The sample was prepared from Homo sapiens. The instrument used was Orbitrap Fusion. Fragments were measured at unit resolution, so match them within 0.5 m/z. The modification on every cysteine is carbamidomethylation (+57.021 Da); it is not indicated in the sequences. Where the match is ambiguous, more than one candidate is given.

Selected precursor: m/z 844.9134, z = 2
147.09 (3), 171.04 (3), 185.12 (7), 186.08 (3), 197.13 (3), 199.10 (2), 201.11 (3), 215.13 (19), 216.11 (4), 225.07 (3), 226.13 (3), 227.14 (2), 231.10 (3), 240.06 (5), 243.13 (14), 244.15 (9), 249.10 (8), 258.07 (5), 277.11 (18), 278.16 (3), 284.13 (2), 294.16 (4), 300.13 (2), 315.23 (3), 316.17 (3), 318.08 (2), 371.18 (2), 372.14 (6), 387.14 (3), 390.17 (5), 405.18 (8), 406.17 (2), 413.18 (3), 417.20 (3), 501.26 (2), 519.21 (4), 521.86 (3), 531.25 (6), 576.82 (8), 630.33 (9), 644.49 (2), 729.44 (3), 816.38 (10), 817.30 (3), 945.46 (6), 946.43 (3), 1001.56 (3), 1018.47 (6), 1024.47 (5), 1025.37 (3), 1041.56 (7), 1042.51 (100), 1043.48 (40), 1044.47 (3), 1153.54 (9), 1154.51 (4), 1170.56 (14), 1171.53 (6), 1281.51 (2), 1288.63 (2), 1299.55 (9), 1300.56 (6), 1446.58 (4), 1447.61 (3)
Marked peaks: 185.12 y1 +R[+10.0083], 316.17 y2 +M, 417.20 y3 +T, 531.25 y4 +N, 630.33 y5 +V, 729.44 y6 +V, 816.38 y7 +S, 945.46 y8 +E, 1042.51 y9 +P, 521.86 y9²⁺, 1170.56 y10 +Q, 1299.55 y11 +E, 243.13 b2 +EI, 390.17 b3 +F, 519.21 b4 +E, 1024.47 y9-H2O, 1153.54 y10-NH3, 576.82 y10-H2O²⁺, 1281.51 y11-H2O, 225.07 b2-H2O, 226.13 b2-NH3, 372.14 b3-H2O, 501.26 b4-H2O, 1041.56 b9-H2O, 215.13 a2, 817.30 y7 iso1, 946.43 y8 iso1, 1025.37 y9-H2O iso1, 1043.48 y9 iso1, 1154.51 y10-NH3 iso1, 1171.53 y10 iso1, 1300.56 y11 iso1
Likeliest peptide: EIFEQPESVVNTMR[+10.0083] (0.99)
PTMs: a heavy SILAC label on R14; Precursor mass error: +0.4 ppm; Explained intensity: 71%; Bond coverage: 12 of 13; Protein: Glutamine--fructose-6-phosphate aminotransferase [isomerizing] 1 (GFPT1, Q06210); Position in protein: 346-359; Species: Homo sapiens; Order not fixed by the main ion series: E1-I2